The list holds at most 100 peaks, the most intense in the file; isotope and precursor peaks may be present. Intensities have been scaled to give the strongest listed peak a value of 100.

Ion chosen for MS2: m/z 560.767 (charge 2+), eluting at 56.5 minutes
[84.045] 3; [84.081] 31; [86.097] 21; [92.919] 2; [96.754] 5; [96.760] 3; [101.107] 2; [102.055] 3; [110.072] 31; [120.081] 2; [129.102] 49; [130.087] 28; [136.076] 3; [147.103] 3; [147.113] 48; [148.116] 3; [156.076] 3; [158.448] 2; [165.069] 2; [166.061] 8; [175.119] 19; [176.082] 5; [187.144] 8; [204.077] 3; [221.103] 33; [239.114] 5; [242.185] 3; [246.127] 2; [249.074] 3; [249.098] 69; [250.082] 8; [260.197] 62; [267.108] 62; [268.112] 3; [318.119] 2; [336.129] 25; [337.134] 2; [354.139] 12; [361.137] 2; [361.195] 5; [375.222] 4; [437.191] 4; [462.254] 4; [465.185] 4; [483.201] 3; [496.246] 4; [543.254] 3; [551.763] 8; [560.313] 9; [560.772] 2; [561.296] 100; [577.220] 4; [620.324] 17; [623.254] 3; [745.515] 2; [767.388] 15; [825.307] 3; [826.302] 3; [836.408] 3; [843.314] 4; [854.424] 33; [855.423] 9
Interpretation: EHSFGTSDLK
Confidence: very strong, 99%
Modifications: none
Calculated mass: 1119.5197 Da
Explained intensity: 68%
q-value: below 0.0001
Neutral mass: 1119.519 Da
Residues whose order the peaks leave open: G5-T6
Peak identities:
| m/z | ion |
|---|---|
| 249.098 | b2-H2O+ |
| 267.108 | b2+ |
| 260.197 | y2+ |
| 129.102 | y1-H2O+ |
| 147.113 | y1+ |
| 854.424 | y8+ |
| 110.072 | immonium H |
| 84.081 | immonium K-NH3 |
| 130.087 | y1-NH3+ |
| 336.129 | b3-H2O+ |
| 86.097 | immonium L/I |
| 620.324 | y6+ |
| 767.388 | y7+ |
| 354.139 | b3+ |
| 855.423 | y8+ isotope |
| 551.763 | precursor-H2O++ |
| 239.114 | a2+ |
| 462.254 | y4+ |
| 375.222 | y3+ |
| 496.246 | y9++ |
| 836.408 | y8-H2O+ |
| 242.185 | y2-H2O+ |
| 84.045 | immonium E-H2O |
| 268.112 | b2+ isotope |
| 148.116 | y1+ isotope |
| 483.201 | b4-H2O+ |
| 102.055 | a1+ |
| 101.107 | immonium K |
| 361.137 | internal-GTSD |
| 120.081 | immonium F |
| 337.134 | b3-H2O+ isotope |

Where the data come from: Biological source: Trichoplax sp. H2. Peptides were produced with trypsin as the protease. Recorded with HCD fragmentation (instrument: Q Exactive).